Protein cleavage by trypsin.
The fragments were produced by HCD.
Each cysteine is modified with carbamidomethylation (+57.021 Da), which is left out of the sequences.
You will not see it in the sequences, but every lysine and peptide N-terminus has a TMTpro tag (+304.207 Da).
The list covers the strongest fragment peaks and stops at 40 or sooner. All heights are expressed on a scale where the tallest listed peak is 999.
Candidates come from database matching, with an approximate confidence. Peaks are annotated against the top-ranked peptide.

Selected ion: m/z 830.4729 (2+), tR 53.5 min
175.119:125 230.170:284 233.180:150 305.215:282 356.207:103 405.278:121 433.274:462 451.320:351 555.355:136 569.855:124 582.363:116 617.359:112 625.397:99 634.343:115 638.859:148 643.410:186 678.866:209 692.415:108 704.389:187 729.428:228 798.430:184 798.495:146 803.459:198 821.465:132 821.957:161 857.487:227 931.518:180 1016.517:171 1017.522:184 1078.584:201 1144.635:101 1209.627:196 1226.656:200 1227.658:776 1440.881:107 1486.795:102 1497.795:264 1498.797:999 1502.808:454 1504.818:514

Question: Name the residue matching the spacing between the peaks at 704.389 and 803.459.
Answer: The gap is 99.070, which matches valine (V), residue mass 99.068.

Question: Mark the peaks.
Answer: {"451.320": "y1 +K", "582.363": "y2 +M", "729.428": "y3 +F", "857.487": "y4 +Q", "1144.635": "y7 +TSV", "617.359": "b3 +PNT", "704.389": "b4 +S", "803.459": "b5 +V", "931.518": "b6 +Q", "1078.584": "b7 +F", "1209.627": "b8 +M", "821.465": "prec-H2O++", "821.957": "prec-NH3++", "305.215": "whole tag"}

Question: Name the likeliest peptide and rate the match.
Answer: {"PNTSVQFMK": "99%"}

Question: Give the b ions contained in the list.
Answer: b3, b4, b5, b6, b7 and b8.

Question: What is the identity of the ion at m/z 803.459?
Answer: m/z 803.459 is assigned as b5, that is, the first 5 residues (PNTSV), charge 1+.

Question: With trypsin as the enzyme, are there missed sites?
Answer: Count: 0.

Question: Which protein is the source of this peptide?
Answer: Fatty acid synthase (Fasn, P19096), residues 194 to 202.